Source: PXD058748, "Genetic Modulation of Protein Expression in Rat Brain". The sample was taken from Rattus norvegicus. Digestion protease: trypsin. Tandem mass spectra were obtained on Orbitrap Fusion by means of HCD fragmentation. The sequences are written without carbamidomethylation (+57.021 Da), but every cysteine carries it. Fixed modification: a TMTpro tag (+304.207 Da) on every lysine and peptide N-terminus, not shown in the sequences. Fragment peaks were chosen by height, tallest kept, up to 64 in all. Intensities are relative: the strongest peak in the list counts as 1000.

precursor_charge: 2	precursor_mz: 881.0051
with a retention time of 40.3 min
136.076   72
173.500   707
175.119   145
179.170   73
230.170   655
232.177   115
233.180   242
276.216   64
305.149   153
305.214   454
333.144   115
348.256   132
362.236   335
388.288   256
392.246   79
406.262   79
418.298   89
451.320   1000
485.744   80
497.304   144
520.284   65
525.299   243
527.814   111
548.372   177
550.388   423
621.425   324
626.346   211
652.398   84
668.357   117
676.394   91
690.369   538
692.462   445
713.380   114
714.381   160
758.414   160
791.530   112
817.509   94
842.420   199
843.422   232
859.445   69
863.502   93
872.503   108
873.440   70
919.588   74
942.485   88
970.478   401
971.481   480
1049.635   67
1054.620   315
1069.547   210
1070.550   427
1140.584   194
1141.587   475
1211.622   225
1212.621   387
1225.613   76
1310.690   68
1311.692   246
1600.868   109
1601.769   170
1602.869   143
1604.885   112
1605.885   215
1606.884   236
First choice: GYTSEQVAAVK
Assignment confidence: 99%
Mods: only the fixed ones
Formula: C66[13C]14H131N15[15N]4O24
Theoretical neutral mass: 1759.9965 Da
Precursor error: -0.5 ppm
Backbone bonds with an ion: 10 of 10
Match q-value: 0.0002
Protein: DnaJ (Hsp40) homolog, subfamily B, member 12 (Dnajb12, Q5FVC4)
Position in protein: 94-104
Organism: Rattus norvegicus
Neutral mass: 1759.996 Da
Residues whose order the peaks leave open: none
Fragment annotation: Y immonium at 136.076, cleaved tag at 305.214, b1 at 362.236, y1 at 451.320, a2 at 497.304, b2 at 525.299, y2 at 550.388, y3 at 621.425, b3 at 626.346, y4 at 692.462, b4 at 713.380, y5 at 791.530, b5 at 842.420, y6 at 919.588, a6 at 942.485, b6 at 970.478, b6+i at 971.481, b7 at 1069.547, b8 at 1140.584, b9 at 1211.622, b10 at 1310.690